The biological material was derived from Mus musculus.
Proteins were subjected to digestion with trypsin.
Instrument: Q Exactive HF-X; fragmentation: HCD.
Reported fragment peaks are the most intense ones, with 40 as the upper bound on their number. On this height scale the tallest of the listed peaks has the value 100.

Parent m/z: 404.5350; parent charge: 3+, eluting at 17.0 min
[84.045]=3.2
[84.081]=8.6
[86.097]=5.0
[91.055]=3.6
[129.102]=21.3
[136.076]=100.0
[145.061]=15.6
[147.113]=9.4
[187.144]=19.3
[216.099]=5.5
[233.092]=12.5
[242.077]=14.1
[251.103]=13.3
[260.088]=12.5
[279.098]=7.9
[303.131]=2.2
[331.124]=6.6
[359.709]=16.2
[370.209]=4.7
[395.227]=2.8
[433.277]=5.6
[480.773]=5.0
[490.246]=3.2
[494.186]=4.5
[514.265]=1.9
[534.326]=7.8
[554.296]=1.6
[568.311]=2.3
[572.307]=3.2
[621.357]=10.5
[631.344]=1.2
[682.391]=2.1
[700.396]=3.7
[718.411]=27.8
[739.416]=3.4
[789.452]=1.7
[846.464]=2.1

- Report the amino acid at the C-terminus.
  Lysine, i.e. K.

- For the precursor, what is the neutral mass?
  Multiplying (m/z − 1.00728) by 3 gives a neutral mass of 1210.583 Da.

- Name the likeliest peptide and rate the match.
  YDSGAPSTGTKK (confidence 0.99)

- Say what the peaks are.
  imm(K-17) = 84.081, y1-18 = 129.102, imm(Y) = 136.076, internal-SG = 145.061, y1 = 147.113, internal-SGA = 216.099, internal-DSG-18 = 242.077, a2 = 251.103, internal-DSG = 260.088, b2 = 279.098, internal-DSGA = 331.124, y7^2 = 359.709, y8^2 = 395.227, y4 = 433.277, b5 = 494.186, y5 = 534.326, internal-PSTGTK = 572.307, y6 = 621.357, y7-18 = 700.396, y7 = 718.411, y8 = 789.452, y9 = 846.464

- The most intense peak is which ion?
  m/z 136.076 is assigned as imm(Y), that is, the immonium ion of tyrosine.